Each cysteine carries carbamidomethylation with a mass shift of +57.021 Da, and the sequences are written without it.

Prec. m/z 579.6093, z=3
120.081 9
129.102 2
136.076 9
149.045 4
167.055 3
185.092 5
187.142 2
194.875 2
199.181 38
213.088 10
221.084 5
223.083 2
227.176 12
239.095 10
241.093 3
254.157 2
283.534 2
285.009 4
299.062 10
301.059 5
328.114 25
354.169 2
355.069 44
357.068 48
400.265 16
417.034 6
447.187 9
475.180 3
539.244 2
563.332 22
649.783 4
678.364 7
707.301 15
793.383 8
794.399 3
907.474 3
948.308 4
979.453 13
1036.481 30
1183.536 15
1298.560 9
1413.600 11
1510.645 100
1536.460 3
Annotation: 1510.645 -> y13 | 199.181 -> a2 | 1036.481 -> y9 | 328.114 -> int PDD | 563.332 -> y4 | 400.265 -> y3 | 707.301 -> y12 2+ | 1183.536 -> y10 | 979.453 -> y8 | 227.176 -> b2 | 1413.600 -> y12 | 213.088 -> int PD | 120.081 -> imm(F) | 1298.560 -> y11 | 136.076 -> imm(Y) | 793.383 -> y6 | 678.364 -> y5 | 185.092 -> int PD-CO | 649.783 -> y11 2+ | 475.180 -> int PDDF | 129.102 -> y1-H2O
Plausible peptides:
#1 ILPDDFGGEDDYPRK (confidence 99%)
Chemical formula: C77H113N19O27; Theoretical neutral mass: 1735.8053 Da; Explained intensity: 67%; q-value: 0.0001; Source protein: UPF0415 protein C7orf25 homolog (LOC113500758, A0A7E5WAH8); Residues: 332-346; Protein's organism: Trichoplusia ni; Residues whose order the peaks leave open: G8-E9, P13-K15

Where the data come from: The study covers Spodoptera frugiperda and Trichoplusia ni. Digestion enzyme: trypsin. Multiply charged fragments may be listed at their singly charged m/z, since the data were charge-deconvoluted.